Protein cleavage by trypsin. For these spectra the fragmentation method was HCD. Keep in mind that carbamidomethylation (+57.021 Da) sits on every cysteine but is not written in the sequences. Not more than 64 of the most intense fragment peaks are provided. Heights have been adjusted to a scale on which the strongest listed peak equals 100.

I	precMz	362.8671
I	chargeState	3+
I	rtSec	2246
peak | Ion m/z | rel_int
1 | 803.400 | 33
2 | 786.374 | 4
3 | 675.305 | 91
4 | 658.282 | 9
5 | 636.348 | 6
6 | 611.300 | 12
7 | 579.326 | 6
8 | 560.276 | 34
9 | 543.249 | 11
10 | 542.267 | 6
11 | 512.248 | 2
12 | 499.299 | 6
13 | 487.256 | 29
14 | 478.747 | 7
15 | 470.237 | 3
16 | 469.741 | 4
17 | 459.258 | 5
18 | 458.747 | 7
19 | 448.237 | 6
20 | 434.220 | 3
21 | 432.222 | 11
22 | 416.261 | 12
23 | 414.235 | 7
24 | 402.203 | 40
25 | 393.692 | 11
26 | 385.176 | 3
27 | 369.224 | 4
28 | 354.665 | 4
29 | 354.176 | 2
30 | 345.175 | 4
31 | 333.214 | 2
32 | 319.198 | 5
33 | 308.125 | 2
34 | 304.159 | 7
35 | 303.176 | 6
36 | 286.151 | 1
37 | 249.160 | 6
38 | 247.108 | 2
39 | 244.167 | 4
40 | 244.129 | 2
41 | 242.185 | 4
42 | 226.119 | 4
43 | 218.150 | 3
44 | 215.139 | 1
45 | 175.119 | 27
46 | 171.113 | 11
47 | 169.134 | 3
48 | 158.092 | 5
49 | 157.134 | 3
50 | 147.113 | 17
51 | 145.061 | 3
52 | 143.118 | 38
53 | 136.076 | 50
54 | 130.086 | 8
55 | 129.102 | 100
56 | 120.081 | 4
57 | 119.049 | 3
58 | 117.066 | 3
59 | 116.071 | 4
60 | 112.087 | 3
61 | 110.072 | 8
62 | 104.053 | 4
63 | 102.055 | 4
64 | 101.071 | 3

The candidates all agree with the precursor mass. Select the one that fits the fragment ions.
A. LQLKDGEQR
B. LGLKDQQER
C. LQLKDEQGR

Choice B (LGLKDQQER). A count of matched b and y ions gives 4 for A, 10 for B and 2 for C.

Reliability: 99%
Assigned peaks:
y5: 675.31
y6++: 402.20
a2: 143.12
y4: 560.28
y6: 803.40
y8++: 487.26
y1: 175.12
b2: 171.11
y6-NH3++: 393.69
y4-NH3: 543.25
y3: 432.22
y5-NH3: 658.28
y7++: 458.75
y8-NH3++: 478.75
int GLKD: 414.24
y2: 304.16
y4-H2O: 542.27
y1-NH3: 158.09
immonium E: 102.06
y6-NH3: 786.37
int LK: 242.19
immonium Q: 101.07
immonium R-NH3: 112.09
int KD: 244.13
y2-H2O: 286.15